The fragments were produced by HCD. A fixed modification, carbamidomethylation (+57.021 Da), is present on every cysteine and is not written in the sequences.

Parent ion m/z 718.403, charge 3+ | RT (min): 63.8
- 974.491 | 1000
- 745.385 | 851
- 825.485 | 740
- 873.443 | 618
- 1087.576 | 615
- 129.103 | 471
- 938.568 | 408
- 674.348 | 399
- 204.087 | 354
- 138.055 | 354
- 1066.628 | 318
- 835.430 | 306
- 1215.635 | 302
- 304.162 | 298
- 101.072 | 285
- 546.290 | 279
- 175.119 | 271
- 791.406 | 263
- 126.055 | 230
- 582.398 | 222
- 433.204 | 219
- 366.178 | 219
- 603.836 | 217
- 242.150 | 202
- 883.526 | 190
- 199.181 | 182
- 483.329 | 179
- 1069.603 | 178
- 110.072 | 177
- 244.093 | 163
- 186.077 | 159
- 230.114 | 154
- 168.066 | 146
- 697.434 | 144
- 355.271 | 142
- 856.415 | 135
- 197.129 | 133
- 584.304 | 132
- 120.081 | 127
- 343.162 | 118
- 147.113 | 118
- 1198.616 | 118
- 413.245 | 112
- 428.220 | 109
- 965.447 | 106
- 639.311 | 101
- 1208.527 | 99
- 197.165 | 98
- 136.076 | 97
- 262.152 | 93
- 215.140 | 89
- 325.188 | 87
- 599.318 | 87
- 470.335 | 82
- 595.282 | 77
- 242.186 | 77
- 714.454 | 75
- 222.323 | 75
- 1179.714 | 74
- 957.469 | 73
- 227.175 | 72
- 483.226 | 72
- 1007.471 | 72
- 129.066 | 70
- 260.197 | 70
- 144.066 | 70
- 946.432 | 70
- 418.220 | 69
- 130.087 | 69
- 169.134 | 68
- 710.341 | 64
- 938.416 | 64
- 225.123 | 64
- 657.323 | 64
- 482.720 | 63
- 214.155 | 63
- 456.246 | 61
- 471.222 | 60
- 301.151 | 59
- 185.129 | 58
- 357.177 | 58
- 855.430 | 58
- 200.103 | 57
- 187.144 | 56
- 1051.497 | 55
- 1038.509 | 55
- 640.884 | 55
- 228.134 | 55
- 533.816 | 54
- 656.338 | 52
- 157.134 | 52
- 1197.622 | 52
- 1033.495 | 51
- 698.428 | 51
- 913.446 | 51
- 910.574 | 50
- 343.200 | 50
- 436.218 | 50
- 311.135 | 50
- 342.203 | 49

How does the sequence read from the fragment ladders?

Given a precursor m/z of 718.403 and a charge of 3+, the neutral mass equals 2152.187 Da.

y ladder from the C-terminus, baseline water + proton = 19.018:
y1 175.119: +156.101 = R
y2 304.162: +129.043 = E
y3 433.204: +129.042 = E
y4 546.290: +113.086 = L/I
y5 674.348: +128.058 = Q
y6 745.385: +71.037 = A
y7 873.443: +128.058 = Q
y8 974.491: +101.048 = T
y9 1087.576: +113.085 = L/I
y10 1215.635: +128.059 = Q
Step from the last y ion to MH+: 937.56 = residues left unassigned

b ladder, read from the N-terminal end, beginning with a proton (1.007):
b2 242.186: +241.179 = a gap that could be K + L/I
b3 355.271: +113.085 = L/I
b? 483.329: +128.058 = a gap that could be Q, or A + G
b? 582.398: +99.069 = V
b? 825.485: +243.087 = a gap that could be D + Q, or E + N, or G + W
b? 938.568: +113.083 = L/I
b? 1066.628: +128.060 = Q
b? 1179.714: +113.086 = L/I

Sequence with mass gaps: <gap 241.179>L<gap 128.058>V<gap 243.087>LQLTQAQLEER. L is written for L/I.

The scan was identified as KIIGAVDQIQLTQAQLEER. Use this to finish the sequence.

The gap of 241.179 is KI, calculated 241.179.
The gap of 128.058 is GA, calculated 128.059.
The gap of 243.087 is DQ, calculated 243.086.
Whole peptide: calculated 2152.185 Da, measured 2152.187.

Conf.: 0.99
Fragment matches:
175.119  y1
304.162  y2
433.204  y3
546.290  y4
674.348  y5
745.385  y6
873.443  y7
974.491  y8
1087.576  y9
1215.635  y10
242.186  b2
355.271  b3
483.329  b5
582.398  b6
825.485  b8
413.245  b8(2+)
938.568  b9
1066.628  b10
533.816  b10(2+)
1179.714  b11
640.884  b12(2+)
656.338  y5-18
657.323  y5-17
855.430  y7-18
856.415  y7-17
428.220  y7-18(2+)
957.469  y8-17
1197.622  y10-18
1198.616  y10-17
599.318  y10-18(2+)
169.134  b3-18(2+)
910.574  a9
129.066  internal-GA
187.144  internal-LT-28
197.129  internal-LT-18
199.181  internal-II-28
200.103  internal-QA
214.155  internal-QI-28
215.140  internal-LT
227.175  internal-II
228.134  internal-GAV
230.114  internal-TQ
242.150  internal-QI
244.093  internal-DQ
301.151  internal-TQA
325.188  internal-QLT-18
343.162  internal-VDQ
343.200  internal-QLT
357.177  internal-DQI
456.246  internal-VDQI
101.072  immonium Q